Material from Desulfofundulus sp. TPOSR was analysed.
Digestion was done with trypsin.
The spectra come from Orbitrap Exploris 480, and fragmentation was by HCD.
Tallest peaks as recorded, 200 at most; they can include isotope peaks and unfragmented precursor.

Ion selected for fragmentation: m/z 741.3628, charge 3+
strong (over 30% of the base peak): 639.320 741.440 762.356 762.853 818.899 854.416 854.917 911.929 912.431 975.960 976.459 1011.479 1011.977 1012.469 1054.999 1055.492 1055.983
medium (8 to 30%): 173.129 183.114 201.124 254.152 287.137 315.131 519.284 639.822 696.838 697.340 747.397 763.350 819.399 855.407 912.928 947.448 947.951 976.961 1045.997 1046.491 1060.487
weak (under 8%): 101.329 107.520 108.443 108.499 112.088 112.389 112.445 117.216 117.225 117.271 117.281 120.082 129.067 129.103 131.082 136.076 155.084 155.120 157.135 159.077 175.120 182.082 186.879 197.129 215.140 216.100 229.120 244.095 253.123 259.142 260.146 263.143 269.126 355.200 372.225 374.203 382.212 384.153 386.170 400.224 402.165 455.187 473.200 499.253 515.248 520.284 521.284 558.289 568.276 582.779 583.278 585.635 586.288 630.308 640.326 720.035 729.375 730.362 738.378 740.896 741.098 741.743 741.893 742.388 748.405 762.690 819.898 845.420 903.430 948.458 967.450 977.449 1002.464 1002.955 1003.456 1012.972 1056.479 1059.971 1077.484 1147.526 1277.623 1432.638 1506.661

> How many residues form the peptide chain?
The peptide has 22 residues.

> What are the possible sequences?
ISAGADAIMDLSTGGDIDGMRR (prob. 99%)

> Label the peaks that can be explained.
112.088 immonium R-NH3
129.067 AG internal
131.082 SA-CO internal
159.077 SA internal
173.129 a2
175.120 y1
183.114 b2-H2O
201.124 b2
216.100 SAG internal
229.120 DL internal
244.095 GAD internal
254.152 b3-H2O
260.146 y4++
287.137 SAGA internal
315.131 AGAD internal
372.225 a5
374.203 y6++
382.212 b5-H2O
400.224 b5
515.248 b6
519.284 y4
520.284 y4 isotope
521.284 y4 2nd isotope
558.289 a7
568.276 b7-H2O
582.779 y11++
583.278 y11++ isotope
586.288 b7
639.320 y12++
639.822 y12++ isotope
640.326 y12++ 2nd isotope
696.838 y13++
697.340 y13++ isotope
747.397 y6
748.405 y6 isotope
762.356 y14++
762.853 y14++ isotope
763.350 y14++ 2nd isotope
818.899 y15++
819.399 y15++ isotope
819.898 y15++ 2nd isotope
854.416 y16++
854.917 y16++ isotope
911.929 y17++
912.431 y17++ isotope
912.928 y17++ 2nd isotope
947.448 y18++
947.951 y18++ isotope
948.458 y18++ 2nd isotope
967.450 y19-NH3++
975.960 y19++
976.459 y19++ isotope
976.961 y19++ 2nd isotope
1002.464 y20-H2O++
1011.479 y20++
1011.977 y20++ isotope
1045.997 y21-H2O++
1046.491 y21-H2O++ isotope
1054.999 y21++
1055.492 y21++ isotope
1060.487 y10-NH3
1147.526 y11-NH3
1277.623 y12

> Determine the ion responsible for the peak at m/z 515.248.
The peak at m/z 515.248 belongs to b6, i.e. the first 6 residues (ISAGAD), charge 1+.

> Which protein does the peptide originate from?
Phosphomethylpyrimidine synthase (SAMN02745219_03345, A0A1M6M783, Desulfofundulus thermosubterraneus), residues 87 to 108.